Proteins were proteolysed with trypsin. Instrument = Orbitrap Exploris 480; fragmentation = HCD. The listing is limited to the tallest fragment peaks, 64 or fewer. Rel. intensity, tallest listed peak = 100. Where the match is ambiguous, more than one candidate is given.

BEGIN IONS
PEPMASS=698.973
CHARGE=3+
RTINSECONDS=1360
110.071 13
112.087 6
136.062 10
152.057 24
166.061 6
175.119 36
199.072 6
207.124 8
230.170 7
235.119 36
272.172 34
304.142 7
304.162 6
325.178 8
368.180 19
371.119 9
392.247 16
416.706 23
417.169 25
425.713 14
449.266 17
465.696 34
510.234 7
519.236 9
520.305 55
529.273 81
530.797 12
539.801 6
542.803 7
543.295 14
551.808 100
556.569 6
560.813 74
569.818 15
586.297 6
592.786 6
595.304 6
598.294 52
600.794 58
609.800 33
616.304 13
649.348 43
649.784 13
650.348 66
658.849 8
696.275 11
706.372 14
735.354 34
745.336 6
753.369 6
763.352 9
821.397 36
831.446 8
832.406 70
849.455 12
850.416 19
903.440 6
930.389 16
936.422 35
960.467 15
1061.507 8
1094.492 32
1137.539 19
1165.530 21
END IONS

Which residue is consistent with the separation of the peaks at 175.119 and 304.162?
The gap is 129.043, which matches glutamate (E), residue mass 129.043.

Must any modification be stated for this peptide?
Reportable modification: yes; a TMTpro tag on the N-terminus and phosphorylation on S13.

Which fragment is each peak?
110.071 immonium H
112.087 immonium R-17
175.119 y1
207.124 int. PH-28
235.119 int. PH
304.162 y2
368.180 y6-98^2
392.247 b1
416.706 y7-98^2
417.169 y6^2
449.266 b2
465.696 y7^2
520.305 b3
529.273 y4
598.294 y5-98
649.348 b4
696.275 y5
706.372 b5
735.354 y6-98
821.397 b6
832.406 y7-98
903.440 y8-98
930.389 y7
936.422 b7
960.467 y9-98
1061.507 y10-98
1094.492 b9
1137.539 a10
1165.530 b10

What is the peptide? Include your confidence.
(+304.21)-SGAEGDDTGAPHS(+79.97)PQER [secure]

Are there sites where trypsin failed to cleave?
None.

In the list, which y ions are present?
y1, y2, y4, y5, y6 and y7.

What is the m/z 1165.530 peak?
m/z 1165.530 = b10; the first 10 residues (SGAEGDDTGA), charge 1+.

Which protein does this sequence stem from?
HEAT repeat-containing protein 6 (HEATR6, Q6AI08), residues 1112 to 1128.